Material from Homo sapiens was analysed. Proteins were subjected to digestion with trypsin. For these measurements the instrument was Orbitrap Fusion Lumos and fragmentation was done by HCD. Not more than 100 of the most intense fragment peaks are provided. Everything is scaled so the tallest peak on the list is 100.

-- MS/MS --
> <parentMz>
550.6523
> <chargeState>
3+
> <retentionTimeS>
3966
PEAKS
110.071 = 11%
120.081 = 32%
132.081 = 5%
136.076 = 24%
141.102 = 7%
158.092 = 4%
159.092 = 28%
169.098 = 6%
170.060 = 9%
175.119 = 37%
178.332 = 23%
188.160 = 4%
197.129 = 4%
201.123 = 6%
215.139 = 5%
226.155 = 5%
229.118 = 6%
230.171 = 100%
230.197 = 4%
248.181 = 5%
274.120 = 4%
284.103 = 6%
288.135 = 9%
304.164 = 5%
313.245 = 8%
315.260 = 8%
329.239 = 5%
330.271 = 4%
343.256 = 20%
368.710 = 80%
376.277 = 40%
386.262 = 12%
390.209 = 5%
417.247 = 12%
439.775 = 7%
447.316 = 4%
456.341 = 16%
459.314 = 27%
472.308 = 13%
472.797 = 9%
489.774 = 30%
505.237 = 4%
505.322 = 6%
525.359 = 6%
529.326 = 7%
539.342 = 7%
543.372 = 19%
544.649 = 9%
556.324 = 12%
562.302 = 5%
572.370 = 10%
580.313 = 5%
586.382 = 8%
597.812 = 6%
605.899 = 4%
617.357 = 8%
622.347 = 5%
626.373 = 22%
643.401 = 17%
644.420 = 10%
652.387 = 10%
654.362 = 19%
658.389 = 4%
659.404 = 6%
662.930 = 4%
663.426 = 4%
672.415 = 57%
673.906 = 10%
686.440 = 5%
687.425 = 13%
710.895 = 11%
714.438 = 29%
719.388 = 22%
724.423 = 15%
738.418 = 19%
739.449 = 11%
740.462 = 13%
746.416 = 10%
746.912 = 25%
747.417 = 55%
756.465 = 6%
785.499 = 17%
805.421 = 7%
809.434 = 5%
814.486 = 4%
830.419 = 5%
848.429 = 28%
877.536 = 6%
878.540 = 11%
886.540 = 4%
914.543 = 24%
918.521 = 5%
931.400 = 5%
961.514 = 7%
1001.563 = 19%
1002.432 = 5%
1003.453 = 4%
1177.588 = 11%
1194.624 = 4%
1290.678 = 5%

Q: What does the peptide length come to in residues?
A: The peptide has 11 residues.

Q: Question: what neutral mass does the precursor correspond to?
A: With 1.00728 as the proton mass, (m/z − 1.00728) × 3 = 1648.935 Da.

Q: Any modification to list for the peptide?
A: Yes, this peptide carries a TMT 6/10/11-plex tag on the N-terminus.

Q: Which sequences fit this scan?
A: (tmt)-LISEIEYRLER
Probability: 0.99

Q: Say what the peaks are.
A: 230.171 cleaved tag, 368.710 y5^2+, 672.415 b4, 175.119 y1, 489.774 y7^2+, 848.429 y6-NH3, 914.543 b6, 136.076 immonium Y, 719.388 y5-NH3, 343.256 b1, 738.418 b10^2+, 543.372 b3, 785.499 b5, 456.341 b2, 417.247 y3, 556.324 y4-NH3, 1177.588 y9-NH3, 644.420 a4, 673.906 b9^2+, 544.649 prec-H2O^3+, 315.260 a1, 617.357 b8^2+, 961.514 y7-NH3, 597.812 y9^2+, 525.359 b3-H2O, 562.302 int IEYR, 304.164 y2, 1290.678 y10-NH3, 1194.624 y9, 158.092 y1-NH3

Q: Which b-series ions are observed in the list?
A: b1, b2, b3, b4, b5, b6, b8, b9 and b10.

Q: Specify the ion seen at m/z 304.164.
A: m/z 304.164 is assigned as y2, that is, the last 2 residues (ER), charge 1+.

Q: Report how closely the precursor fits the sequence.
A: The error is 0.0 ppm relative to the theoretical m/z of 550.6523.